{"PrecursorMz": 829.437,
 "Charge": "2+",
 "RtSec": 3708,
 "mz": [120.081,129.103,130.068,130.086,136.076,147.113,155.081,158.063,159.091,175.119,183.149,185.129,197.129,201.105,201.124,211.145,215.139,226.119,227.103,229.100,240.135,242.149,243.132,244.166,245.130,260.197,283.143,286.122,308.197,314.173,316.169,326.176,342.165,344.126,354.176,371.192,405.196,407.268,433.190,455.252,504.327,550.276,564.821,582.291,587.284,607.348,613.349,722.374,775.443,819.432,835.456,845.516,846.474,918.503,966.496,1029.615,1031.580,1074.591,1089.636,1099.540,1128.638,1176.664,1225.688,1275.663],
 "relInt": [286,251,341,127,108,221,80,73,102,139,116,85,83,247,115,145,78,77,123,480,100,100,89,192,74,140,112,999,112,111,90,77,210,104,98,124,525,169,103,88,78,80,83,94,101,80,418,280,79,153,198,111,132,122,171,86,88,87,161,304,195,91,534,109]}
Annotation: 147.113 = y1 +K; 260.197 = y2 +L; 504.327 = y4 +IM; 819.432 = y7 +AED; 918.503 = y8 +V; 1031.580 = y9 +L; 1128.638 = y10 +P; 564.821 = y10^2; 1225.688 = y11 +P; 613.349 = y11^2; 158.063 = b1 +[+26.0157]-M; 229.100 = b2 +A; 286.122 = b3 +G; 433.190 = b4 +F; 129.103 = y1-H2O; 130.086 = y1-NH3; 722.374 = b7-H2O; 130.068 = a1; 201.105 = a2; 405.196 = a4; 183.149 = PL-CO internal; 211.145 = PL internal; 245.130 = FP internal; 308.197 = PPL internal; 407.268 = PPLV internal; 607.348 = PPLVAE internal; 120.081 = Imm-F
Interpretation: [+26.0157]-MAGFPPLVAEDIMLK
Confidence in the match: probable
Next best: none in contention
Intensity explained: 60%
Bonds covered: 11 of 14
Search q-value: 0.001
From protein: Nitric oxide-associated protein 1 (NOA1, Q8NC60)
Position in protein: 597-611
Stretches of unproven order: A9-D11, I12-M13

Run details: This one is from Homo sapiens. HEK293T cells stably expressing NME4 fused to an SFB triple tag or to TurboID were used. Interacting proteins were identified by tandem affinity purification-MS or by proximity biotinylation-MS, with two runs each. Recorded for this sample: strain: HEK293T; material: cells; treatment: bait: NME4. Proteins were proteolysed with trypsin. MS2 spectra: HCD, acquired on Q Exactive HF.